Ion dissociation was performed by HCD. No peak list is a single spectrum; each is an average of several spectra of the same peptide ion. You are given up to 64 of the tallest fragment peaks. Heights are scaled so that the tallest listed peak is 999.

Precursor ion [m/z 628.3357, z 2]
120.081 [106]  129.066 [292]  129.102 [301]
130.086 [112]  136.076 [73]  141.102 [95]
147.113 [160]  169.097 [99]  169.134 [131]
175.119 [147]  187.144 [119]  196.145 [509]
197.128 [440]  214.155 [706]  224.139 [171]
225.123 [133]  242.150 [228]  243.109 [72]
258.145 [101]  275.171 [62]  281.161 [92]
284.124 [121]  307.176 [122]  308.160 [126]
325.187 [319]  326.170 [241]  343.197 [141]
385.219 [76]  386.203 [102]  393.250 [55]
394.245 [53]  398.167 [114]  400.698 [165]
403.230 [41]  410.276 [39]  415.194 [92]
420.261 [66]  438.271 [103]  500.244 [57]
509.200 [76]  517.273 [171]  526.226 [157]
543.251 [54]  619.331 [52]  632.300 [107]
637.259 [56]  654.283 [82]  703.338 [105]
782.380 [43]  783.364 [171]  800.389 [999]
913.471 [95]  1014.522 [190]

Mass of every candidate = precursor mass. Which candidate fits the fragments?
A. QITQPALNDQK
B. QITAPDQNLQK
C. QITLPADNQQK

Select C (QITLPADNQQK). Matching b and y ions: 6 for A, 6 for B and 12 for C.

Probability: 99%
Fragment annotation: 147.113 is y1 +K, 275.171 is y2 +Q, 403.230 is y3 +Q, 517.273 is y4 +N, 632.300 is y5 +D, 703.338 is y6 +A, 800.389 is y7 +P, 400.698 is y7^2+, 913.471 is y8 +L, 1014.522 is y9 +T, 242.150 is b2 +QI, 343.197 is b3 +T, 129.102 is y1-H2O, 130.086 is y1-NH3, 258.145 is y2-NH3, 385.219 is y3-H2O, 386.203 is y3-NH3, 500.244 is y4-NH3, 782.380 is y7-H2O, 783.364 is y7-NH3, 224.139 is b2-H2O, 225.123 is b2-NH3, 325.187 is b3-H2O, 326.170 is b3-NH3, 438.271 is b4-H2O, 214.155 is a2, 619.331 is prec-H2O^2+, 141.102 is int(PA-CO), 169.097 is int(PA), 243.109 is int(NQ), 284.124 is int(PAD), 398.167 is int(PADN), 526.226 is int(PADNQ), 654.283 is int(PADNQQ)